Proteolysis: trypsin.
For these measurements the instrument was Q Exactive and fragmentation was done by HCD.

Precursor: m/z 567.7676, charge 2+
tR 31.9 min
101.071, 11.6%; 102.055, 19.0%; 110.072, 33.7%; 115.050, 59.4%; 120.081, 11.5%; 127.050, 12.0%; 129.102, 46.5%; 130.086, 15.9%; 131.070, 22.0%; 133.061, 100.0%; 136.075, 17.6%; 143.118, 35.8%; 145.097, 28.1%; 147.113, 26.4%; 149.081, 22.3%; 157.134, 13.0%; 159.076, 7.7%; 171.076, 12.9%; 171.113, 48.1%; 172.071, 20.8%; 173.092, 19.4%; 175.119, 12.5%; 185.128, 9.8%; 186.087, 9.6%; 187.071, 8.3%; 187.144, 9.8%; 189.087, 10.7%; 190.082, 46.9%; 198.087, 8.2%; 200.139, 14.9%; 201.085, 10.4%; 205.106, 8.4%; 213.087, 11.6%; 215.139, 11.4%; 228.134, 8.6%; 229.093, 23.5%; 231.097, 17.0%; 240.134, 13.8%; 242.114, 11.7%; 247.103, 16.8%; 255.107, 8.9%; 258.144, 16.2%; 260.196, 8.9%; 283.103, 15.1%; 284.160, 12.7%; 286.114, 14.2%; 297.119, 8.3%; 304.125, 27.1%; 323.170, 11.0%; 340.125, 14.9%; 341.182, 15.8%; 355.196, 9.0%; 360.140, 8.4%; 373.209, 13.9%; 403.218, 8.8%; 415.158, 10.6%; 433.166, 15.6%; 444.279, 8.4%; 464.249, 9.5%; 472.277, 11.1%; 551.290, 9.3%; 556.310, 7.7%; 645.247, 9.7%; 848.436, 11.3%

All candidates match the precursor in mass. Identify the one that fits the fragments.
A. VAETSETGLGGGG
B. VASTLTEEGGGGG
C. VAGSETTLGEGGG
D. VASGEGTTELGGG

Option: B; peptide: VASTLTEEGGGGG.

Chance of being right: 99%
Identified fragments: imm(E) (102.06), y2-H2O (115.05), y2 (133.06), a2 (143.12), b2 (171.11), y3-H2O (172.07), y3 (190.08), y4-H2O (229.09), b3-H2O (240.13), y4 (247.10), b3 (258.14), y5 (304.13), b4-H2O (341.18), int. TEE (360.14), int. ASTL (373.21), int. STLT (403.22), y6-H2O (415.16), y6 (433.17), a5 (444.28), b5 (472.28), y8-H2O (645.25)